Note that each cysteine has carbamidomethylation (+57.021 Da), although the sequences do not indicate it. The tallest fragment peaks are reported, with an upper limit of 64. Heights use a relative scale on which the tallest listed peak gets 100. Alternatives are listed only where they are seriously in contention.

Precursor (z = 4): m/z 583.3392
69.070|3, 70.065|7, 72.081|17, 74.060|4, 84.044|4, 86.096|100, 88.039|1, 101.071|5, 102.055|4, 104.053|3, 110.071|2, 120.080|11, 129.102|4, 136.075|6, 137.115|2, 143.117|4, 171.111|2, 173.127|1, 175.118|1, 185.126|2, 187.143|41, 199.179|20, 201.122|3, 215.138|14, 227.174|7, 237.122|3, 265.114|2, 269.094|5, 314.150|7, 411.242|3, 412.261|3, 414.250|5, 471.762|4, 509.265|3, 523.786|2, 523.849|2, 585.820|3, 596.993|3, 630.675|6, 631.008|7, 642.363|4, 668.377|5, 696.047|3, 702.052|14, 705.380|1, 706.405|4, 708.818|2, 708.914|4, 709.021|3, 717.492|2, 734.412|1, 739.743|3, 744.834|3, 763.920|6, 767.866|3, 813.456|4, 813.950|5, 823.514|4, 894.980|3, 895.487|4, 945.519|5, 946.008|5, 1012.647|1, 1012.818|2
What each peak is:
Imm-V 72.08
Imm-T 74.06
Imm-L/I 86.10
Imm-D 88.04
Imm-H 110.07
Imm-F 120.08
Imm-Y 136.08
y1 175.12
internal LT-CO 187.14
a2 199.18
internal LT 215.14
b2 227.17
y6++ 414.25
y7++ 471.76
y9++ 585.82
y14+++ 596.99
y15+++ 630.68
y15+++ isotope 631.01
y10++ 642.36
y16+++ 668.38
y17+++ 702.05
y11++ 706.41
y18+++ 739.74
y12++ 763.92
y13++ 813.46
y14++ 894.98
y14++ isotope 895.49
y15++ 945.52
Peptide: ILTLTYVDKLIDDVHRLFR (secure)
PTMs: none
Elemental formula: C108H176N28O29
Calculated mass: 2329.3158 Da
Matched intensity: 73%
Protein match: Signal recognition particle receptor subunit alpha (SRPRA, P08240)
Residues: 73-91
Taxon: Homo sapiens
Residues the ladder does not order: I11-D12, V14-F18

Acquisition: Sample organism: Homo sapiens. Experimental condition: strain: U2OS; material: cells; method: SILAC labelling, Q Exactive. Proteins were subjected to digestion with trypsin. The peptide ions were fragmented by HCD.